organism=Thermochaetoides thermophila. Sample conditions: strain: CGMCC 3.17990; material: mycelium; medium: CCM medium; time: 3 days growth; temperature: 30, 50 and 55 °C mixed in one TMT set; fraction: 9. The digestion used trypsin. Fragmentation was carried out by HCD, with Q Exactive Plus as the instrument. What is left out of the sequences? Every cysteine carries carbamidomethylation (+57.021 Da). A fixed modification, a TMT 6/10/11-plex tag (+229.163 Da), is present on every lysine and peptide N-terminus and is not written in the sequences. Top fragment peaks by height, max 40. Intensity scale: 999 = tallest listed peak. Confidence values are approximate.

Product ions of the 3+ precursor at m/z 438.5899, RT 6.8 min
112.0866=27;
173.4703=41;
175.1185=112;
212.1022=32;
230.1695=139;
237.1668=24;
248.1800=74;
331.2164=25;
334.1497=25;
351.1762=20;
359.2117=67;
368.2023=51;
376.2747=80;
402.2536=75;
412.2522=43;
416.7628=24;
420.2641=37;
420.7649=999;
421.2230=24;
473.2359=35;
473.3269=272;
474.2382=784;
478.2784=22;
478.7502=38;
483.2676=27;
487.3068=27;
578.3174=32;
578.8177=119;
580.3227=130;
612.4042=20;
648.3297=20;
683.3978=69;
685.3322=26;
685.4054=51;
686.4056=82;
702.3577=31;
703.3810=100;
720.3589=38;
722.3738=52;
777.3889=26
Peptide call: EDPNRPK
Assignment confidence: 0.98
Modifications: only the fixed ones
Mass error: -2.0 ppm
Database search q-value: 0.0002
Taxon: Chaetomium thermophilum
Fragment annotation: y5(2+) = 420.76 | b2 = 474.24 | y2 = 473.33 | intact tag = 230.17 | y1 = 376.27 | b1 = 359.21 | int(PNR) = 368.20 | y5-NH3(2+) = 412.25 | int(PN) = 212.10 | Imm-R-NH3 = 112.09 | b4 = 685.33 | a1 = 331.22 | y2(2+) = 237.17 | b5(2+) = 421.22 | y6(2+) = 478.28 | y3-NH3 = 612.40